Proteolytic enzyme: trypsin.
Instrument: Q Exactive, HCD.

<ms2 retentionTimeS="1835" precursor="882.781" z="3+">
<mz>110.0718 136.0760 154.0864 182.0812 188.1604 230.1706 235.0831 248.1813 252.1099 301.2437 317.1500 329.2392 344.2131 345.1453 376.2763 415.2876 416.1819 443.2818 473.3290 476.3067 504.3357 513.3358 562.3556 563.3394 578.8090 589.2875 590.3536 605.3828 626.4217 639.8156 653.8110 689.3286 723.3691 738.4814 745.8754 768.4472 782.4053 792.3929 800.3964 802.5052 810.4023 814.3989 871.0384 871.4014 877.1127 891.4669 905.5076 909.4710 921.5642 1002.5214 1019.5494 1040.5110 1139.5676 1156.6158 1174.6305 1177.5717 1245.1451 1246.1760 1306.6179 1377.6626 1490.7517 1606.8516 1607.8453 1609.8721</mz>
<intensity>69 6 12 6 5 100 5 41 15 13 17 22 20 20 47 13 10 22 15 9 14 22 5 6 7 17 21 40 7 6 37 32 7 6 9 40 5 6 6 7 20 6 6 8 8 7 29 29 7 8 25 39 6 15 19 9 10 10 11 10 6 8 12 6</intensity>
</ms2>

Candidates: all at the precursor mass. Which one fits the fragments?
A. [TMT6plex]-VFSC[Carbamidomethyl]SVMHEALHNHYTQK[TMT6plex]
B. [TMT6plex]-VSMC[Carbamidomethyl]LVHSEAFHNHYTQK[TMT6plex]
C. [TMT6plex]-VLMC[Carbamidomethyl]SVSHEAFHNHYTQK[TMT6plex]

Pick A, [TMT6plex]-VFSC[Carbamidomethyl]SVMHEALHNHYTQK[TMT6plex]. For the b and y ions, the match counts are 23 for A, 12 for B and 12 for C.

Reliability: 0.99
Peak annotations: 110.07 imm(H); 136.08 imm(Y); 230.17 cleaved tag; 252.11 int. HN; 301.24 a1; 329.24 b1; 376.28 y1; 476.31 b2; 504.34 y2; 563.34 b3; 578.81 y7++; 589.29 b8++; 605.38 y3; 653.81 b9++; 689.33 b10++; 723.37 b4; 745.88 b11++; 768.45 y4; 782.41 a5; 792.39 b5-H2O; 810.40 b5; 814.40 b12++; 877.11 prec-NH3+++; 891.47 b6-H2O; 905.51 y5; 909.47 b6; 1002.52 y6-NH3; 1019.55 y6; 1040.51 b7; 1156.62 y7; 1177.57 b8; 1306.62 b9; 1377.66 b10